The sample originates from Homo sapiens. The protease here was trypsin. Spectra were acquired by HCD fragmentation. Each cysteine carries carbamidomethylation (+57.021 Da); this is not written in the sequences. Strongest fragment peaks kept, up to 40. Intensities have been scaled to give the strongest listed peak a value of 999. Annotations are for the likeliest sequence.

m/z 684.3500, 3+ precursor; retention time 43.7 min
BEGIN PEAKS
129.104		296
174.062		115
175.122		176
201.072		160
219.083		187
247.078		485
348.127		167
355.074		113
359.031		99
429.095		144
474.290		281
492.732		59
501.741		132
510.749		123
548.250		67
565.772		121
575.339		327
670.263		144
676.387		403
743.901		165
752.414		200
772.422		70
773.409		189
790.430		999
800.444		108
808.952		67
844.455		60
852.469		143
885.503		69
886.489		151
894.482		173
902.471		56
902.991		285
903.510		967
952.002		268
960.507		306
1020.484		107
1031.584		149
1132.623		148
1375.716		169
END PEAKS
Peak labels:
790.430  y_6+
903.510  y_7+
247.078  b_2+
676.387  y_5+
575.339  y_4+
960.507  y_16++
902.991  y_15++
474.290  y_3+
952.002  y_16-NH3++
752.414  y_12++
773.409  y_6-NH3+
219.083  a_2+
175.122  y_1+
894.482  y_15-NH3++
1375.716  y_11+
348.127  b_3+
743.901  y_12-NH3++
886.489  y_7-NH3+
1031.584  y_8+
1132.623  y_9+
852.469  y_14++
501.741  b_9-H2O++
510.749  b_9++
565.772  b_10-H2O++
800.444  y_13-NH3++
1020.484  b_9+
772.422  y_6-H2O+
885.503  y_7-H2O+
548.250  b_5+
808.952  y_13++
Peptide call: MDTSIKN[+0.9840]QTQLNTTWLR
Confidence in the match: 0.70
Alternative assignments: MDTSIKNQ[+0.9840]TQLNTTWLR - 0.30
These differ only in where the modification sits.
Taxon: Homo sapiens